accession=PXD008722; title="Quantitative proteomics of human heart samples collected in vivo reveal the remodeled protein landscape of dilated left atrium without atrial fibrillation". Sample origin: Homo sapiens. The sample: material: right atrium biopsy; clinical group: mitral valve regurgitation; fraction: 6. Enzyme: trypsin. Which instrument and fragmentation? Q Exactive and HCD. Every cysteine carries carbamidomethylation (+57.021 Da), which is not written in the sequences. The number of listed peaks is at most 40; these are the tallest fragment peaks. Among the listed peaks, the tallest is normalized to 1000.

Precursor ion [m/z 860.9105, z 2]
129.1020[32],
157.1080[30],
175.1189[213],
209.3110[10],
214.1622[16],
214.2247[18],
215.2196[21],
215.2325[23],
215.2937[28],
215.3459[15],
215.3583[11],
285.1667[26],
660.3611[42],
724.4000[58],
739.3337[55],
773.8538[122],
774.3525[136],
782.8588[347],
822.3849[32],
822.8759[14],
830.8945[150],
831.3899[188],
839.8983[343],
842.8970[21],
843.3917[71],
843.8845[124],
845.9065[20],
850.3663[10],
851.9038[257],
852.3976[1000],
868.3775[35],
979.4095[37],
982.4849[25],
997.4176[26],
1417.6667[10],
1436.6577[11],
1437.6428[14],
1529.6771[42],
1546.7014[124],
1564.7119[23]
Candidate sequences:
1. RQPWREESGQYER: 0.99
Theoretical neutral mass: 1719.8077 Da | Share of listed intensity explained: 68% | Cleavages seen: 7 of 12 | Protein match: Sorbin and SH3 domain-containing protein 1 (SORBS1, Q9BX66) | Organism: Homo sapiens
Interpreted peaks: 157.1080 y(1)-H2O+, 175.1189 y(1)+, 285.1667 b(2)+, 724.4000 b(5)+, 739.3337 y(6)+, 773.8538 b(12)++, 774.3525 y(12)-NH3++, 782.8588 y(12)++, 850.3663 y(7)-H2O+, 851.9038 precursor-H2O++, 852.3976 precursor-NH3++, 868.3775 y(7)+, 979.4095 y(8)-H2O+, 982.4849 b(7)+, 997.4176 y(8)+, 1417.6667 b(11)+, 1436.6577 y(11)+, 1529.6771 b(12)-NH3+, 1546.7014 b(12)+, 1564.7119 y(12)+